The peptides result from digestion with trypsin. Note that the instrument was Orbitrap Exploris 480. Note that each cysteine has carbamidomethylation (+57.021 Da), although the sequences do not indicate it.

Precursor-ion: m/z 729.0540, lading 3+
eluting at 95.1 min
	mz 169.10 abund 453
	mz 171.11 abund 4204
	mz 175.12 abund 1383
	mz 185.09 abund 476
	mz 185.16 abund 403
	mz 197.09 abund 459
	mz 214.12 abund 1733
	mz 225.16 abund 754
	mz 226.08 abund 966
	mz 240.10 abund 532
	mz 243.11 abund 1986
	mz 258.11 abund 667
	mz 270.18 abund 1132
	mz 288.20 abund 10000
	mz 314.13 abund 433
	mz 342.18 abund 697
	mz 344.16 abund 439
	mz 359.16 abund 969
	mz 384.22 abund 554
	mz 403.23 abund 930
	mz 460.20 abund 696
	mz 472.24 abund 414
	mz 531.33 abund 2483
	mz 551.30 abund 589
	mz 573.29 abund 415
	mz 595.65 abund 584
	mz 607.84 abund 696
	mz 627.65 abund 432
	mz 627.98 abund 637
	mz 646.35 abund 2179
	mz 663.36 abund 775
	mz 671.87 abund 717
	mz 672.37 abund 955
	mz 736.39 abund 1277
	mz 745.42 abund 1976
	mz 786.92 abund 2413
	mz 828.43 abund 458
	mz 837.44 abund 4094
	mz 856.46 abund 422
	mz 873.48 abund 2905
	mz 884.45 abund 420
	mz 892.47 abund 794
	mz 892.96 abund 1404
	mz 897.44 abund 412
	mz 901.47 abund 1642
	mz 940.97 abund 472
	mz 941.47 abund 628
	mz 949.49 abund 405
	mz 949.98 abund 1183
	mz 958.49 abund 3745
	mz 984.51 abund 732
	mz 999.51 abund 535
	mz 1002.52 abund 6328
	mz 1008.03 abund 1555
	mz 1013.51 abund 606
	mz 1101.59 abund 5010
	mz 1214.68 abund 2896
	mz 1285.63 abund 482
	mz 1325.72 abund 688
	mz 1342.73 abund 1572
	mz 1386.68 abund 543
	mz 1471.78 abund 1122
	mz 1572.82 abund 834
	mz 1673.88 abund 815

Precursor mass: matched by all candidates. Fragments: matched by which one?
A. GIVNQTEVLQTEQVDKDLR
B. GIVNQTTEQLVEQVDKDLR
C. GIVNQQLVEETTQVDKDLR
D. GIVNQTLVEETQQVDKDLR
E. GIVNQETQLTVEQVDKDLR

Choice B (GIVNQTTEQLVEQVDKDLR).

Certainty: very high, 99%
Peaks accounted for:
288.20  y2+
1002.52  y8+
1101.59  y9+
171.11  b2+
837.44  y14++
958.49  y16++
873.48  y7+
1214.68  y10+
531.33  y4+
786.92  y13++
646.35  y5+
243.11  int NQ
745.42  y6+
214.12  int VN
901.47  y15++
1342.73  y11+
1008.03  y17++
892.96  y15-NH3++
175.12  y1+
736.39  y12++
949.98  y16-NH3++
270.18  b3+
1471.78  y12+
359.16  int TEQ
672.37  y11++ isotope
403.23  y3+
1572.82  y13+
1673.88  y14+
892.47  y15-H2O++
663.36  y11-NH3++
984.51  y8-H2O+
671.87  y11++
342.18  int VNQ
460.20  int QTTE
607.84  y10++
1325.72  y11-NH3+
258.11  int EQ
941.47  b17-NH3++ isotope
551.30  y9++
384.22  b4+
999.51  y17-NH3++
240.10  int EQ-H2O
940.97  b17-NH3++
828.43  y14-H2O++
344.16  int NQT
856.46  y7-NH3+
472.24  int TEQL